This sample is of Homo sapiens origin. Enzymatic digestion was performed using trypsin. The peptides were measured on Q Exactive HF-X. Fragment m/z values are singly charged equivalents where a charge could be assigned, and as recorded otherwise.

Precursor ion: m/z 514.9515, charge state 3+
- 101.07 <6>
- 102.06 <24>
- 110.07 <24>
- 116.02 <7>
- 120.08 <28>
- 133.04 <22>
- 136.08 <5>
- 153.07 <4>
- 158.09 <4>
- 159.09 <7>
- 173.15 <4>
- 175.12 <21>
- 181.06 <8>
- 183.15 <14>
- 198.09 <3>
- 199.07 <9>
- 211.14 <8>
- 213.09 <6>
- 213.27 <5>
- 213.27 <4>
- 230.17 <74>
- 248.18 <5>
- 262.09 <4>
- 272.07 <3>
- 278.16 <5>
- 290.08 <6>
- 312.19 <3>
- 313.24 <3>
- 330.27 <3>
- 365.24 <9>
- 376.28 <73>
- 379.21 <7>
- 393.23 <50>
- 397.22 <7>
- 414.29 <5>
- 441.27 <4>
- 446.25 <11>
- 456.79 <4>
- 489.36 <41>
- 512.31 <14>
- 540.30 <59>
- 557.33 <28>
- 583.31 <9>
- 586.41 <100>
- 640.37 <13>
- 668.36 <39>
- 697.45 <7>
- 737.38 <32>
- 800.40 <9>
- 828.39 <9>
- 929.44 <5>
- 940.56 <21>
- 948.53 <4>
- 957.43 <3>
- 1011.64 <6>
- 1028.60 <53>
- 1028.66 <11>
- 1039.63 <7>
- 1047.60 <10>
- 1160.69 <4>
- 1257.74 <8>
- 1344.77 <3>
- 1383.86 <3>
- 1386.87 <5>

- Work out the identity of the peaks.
  m/z 586.41: y3
m/z 230.17: cleaved tag
m/z 376.28: y1
m/z 540.30: b2
m/z 393.23: b1
m/z 489.36: y2
m/z 668.36: b3
m/z 120.08: immonium F
m/z 102.06: immonium E
m/z 133.04: immonium C(cam)
m/z 512.31: a2
m/z 183.15: internal-PL-28
m/z 640.37: a3
m/z 800.40: a4
m/z 365.24: a1
m/z 828.39: b4
m/z 211.14: internal-PL
m/z 697.45: y4-18
m/z 101.07: immonium Q
m/z 290.08: internal-C[Carbamidomethyl]E
m/z 136.08: immonium Y
m/z 929.44: a5
m/z 262.09: internal-C[Carbamidomethyl]E-28
m/z 272.07: internal-C[Carbamidomethyl]E-18
m/z 957.43: b5

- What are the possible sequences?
  [TMT6plex]-YFQC[Carbamidomethyl]EPLK[TMT6plex]
How sure: 99%

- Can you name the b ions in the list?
  b1, b2, b3, b4 and b5.